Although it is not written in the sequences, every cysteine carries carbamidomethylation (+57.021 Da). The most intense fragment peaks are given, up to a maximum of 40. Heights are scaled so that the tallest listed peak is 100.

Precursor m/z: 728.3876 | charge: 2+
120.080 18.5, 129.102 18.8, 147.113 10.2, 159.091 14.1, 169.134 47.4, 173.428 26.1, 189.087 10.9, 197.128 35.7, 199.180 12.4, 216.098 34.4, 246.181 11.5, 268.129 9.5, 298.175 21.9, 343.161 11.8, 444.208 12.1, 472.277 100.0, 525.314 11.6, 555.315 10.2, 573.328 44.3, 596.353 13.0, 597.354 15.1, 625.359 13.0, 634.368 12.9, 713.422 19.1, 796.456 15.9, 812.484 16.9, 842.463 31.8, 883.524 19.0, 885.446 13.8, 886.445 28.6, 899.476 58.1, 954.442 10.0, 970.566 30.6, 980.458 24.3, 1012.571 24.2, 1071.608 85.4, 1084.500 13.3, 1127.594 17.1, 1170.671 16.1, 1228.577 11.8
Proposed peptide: TNLDLGPTAPSLEK, probability 99%
Theoretical neutral mass: 1454.7617 Da; Precursor mass error: -0.7 ppm; Explained intensity: 31%; Bond coverage: 7 of 13; Protein's organism: Homo sapiens; Order taken from the database: T1-N2, P7-A9, P10-E13
Matched peaks:
120.080 18.5 <?>, 129.102 18.8 <y1-H2O>, 147.113 10.2 <y1>, 159.091 14.1 <?>, 169.134 47.4 <?>, 173.428 26.1 <?>, 189.087 10.9 <?>, 197.128 35.7 <?>, 199.180 12.4 <?>, 216.098 34.4 <b2>, 246.181 11.5 <?>, 268.129 9.5 <?>, 298.175 21.9 <internal PSL>, 343.161 11.8 <internal NLD>, 444.208 12.1 <b4>, 472.277 100.0 <?>, 525.314 11.6 <?>, 555.315 10.2 <y5-H2O>, 573.328 44.3 <y5>, 596.353 13.0 <?>, 597.354 15.1 <?>, 625.359 13.0 <?>, 634.368 12.9 <?>, 713.422 19.1 <?>, 796.456 15.9 <?>, 812.484 16.9 <?>, 842.463 31.8 <y8>, 883.524 19.0 <?>, 885.446 13.8 <?>, 886.445 28.6 <?>, 899.476 58.1 <y9>, 954.442 10.0 <?>, 970.566 30.6 <?>, 980.458 24.3 <?>, 1012.571 24.2 <y10>, 1071.608 85.4 <?>, 1084.500 13.3 <?>, 1127.594 17.1 <y11>, 1170.671 16.1 <?>, 1228.577 11.8 <?>
Apparently also in the isolation window: STPVTSAVQIPEVK (2+, m/z 728.41): b2 189.087, y2 246.181, y4 472.277, y6 713.422, y7 812.484, y8 883.524, y10 1071.608, y11 1170.671

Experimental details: This one is from Homo sapiens. Proteolysis: trypsin. Spectra from Orbitrap Fusion, fragmentation method HCD.